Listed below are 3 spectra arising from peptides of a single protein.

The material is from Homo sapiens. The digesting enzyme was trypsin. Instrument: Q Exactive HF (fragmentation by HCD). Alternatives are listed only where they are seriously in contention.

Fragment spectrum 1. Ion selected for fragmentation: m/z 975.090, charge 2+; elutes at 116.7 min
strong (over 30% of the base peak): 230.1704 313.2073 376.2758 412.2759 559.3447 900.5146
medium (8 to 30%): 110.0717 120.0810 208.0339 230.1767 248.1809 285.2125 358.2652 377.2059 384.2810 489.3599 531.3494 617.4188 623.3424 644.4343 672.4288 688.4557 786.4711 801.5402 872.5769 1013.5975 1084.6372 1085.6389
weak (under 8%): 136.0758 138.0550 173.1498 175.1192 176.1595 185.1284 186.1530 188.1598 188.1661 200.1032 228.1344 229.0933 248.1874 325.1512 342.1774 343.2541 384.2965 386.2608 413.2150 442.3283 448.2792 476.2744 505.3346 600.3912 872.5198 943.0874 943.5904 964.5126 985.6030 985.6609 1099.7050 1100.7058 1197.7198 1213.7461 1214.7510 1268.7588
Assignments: y1 376.28 | y2 489.36 | y3 617.42 | y4 688.46 | y5 801.54 | y6 872.58 | y7 985.66 | y8 1099.71 | y9 1213.75 | b1 377.21 | b2 476.27 | b3 623.34 | b6 964.51 | y1-H2O 358.27 | y3-NH3 600.39 | b2-CH4SO 412.28 | b3-CH4SO 559.34 | b4-CH4SO 672.43 | b5-CH4SO 786.47 | b6-CH4SO 900.51 | b7-CH4SO 1013.60 | b8-CH4SO 1084.64 | b9-CH4SO 1197.72 | b10-CH4SO 1268.76 | a2 448.28 | precursor-CH4SO^2 943.09 | internal INN 342.18 | internal NNIA 413.22 | immonium F 120.08 | whole tag 230.17 | precursor-CH4SO^2+i 943.59 | b8-CH4SO+i 1085.64 | y8+i 1100.71 | y9+i 1214.75
Putative peptide: (tmt)-M(ox)VFINNIALAQIK(tmt)
Estimated probability: 99%

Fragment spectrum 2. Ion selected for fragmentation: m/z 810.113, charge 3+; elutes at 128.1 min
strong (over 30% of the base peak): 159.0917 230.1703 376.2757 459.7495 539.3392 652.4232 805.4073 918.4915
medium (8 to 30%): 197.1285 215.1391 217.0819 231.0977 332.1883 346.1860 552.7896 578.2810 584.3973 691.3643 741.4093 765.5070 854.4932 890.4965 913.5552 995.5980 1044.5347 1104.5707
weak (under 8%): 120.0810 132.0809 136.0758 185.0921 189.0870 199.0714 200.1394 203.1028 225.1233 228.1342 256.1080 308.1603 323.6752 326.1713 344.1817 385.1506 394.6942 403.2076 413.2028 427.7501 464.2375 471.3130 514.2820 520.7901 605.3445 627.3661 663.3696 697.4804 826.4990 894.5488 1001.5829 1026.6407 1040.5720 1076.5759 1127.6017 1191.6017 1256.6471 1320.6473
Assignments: y1 376.28 | y2 539.34 | y3 652.42 | y4 765.51 | y5 894.55 | y6 995.60 | b2 464.24 | b3 578.28 | b4 691.36 | b5 805.41 | b6 918.49 | b7 1104.57 | b8 1191.60 | b9 1320.65 | b3-CH4SO 514.28 | b4-CH4SO 627.37 | b5-CH4SO 741.41 | b6-CH4SO 854.49 | b7-CH4SO 1040.57 | b8-CH4SO 1127.60 | b9-CH4SO 1256.65 | a4 663.37 | a6 890.50 | a7 1076.58 | internal SE-CO 189.09 | internal IT-H2O 197.13 | internal SE-H2O 199.07 | internal NI-CO 200.14 | internal TE-CO 203.10 | internal IT 215.14 | internal SE 217.08 | internal NI 228.13 | internal TE 231.10 | internal EIT-H2O 326.17 | internal EIT 344.18 | immonium Y 136.08 | immonium W 159.09 | whole tag 230.17
Putative peptide: (tmt)-SM(ox)NINLWSEITELLYK(tmt)
Estimated probability: 99%

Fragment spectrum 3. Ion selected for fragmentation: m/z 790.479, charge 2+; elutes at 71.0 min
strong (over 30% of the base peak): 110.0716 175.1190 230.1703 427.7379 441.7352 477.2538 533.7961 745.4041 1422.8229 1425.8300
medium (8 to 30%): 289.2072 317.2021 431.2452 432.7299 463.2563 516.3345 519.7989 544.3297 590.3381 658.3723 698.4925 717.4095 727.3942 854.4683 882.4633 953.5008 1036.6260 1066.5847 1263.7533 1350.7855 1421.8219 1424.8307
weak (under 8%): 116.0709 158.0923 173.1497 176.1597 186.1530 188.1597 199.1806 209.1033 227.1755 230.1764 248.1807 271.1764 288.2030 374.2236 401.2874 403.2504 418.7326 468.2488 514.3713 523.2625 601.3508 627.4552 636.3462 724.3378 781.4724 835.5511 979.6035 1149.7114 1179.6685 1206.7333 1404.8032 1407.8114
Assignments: y1 175.12 | y2 288.20 | y3 401.29 | y4 514.37 | y5 627.46 | y6 698.49 | y7 835.55 | y9 979.60 | y10 1036.63 | y11 1149.71 | y12 1206.73 | y13 1263.75 | b1 317.20 | b2 374.22 | b3 431.25 | b4 544.33 | b5 601.35 | b6 658.37 | b7 745.40 | b8 882.46 | b8^2 441.74 | b9 953.50 | b9^2 477.25 | b10 1066.58 | b10^2 533.80 | b11 1179.67 | b11^2 590.34 | y1-NH3 158.09 | y2-NH3 271.18 | b7-H2O 727.39 | b8-H2O^2 432.73 | b9-H2O^2 468.25 | a1 289.21 | a3 403.25 | a4 516.33 | a7 717.41 | a8 854.47 | precursor-H2O^2 781.47 | internal LL-CO 199.18 | internal HA 209.10 | internal LL 227.18 | immonium H 110.07 | whole tag 230.17
Putative peptide: (tmt)-SGGLGGSHALLLLR
Estimated probability: 99%

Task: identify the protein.
Leucine-rich PPR motif-containing protein, mitochondrial (LRPPRC, P42704).

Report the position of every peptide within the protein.
SGGLGGSHALLLLR (115-128), SMNINLWSEITELLYK (551-566), MVFINNIALAQIK (1177-1189).

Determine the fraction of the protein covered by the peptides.
Together they cover 43 out of 1394 residues (3%).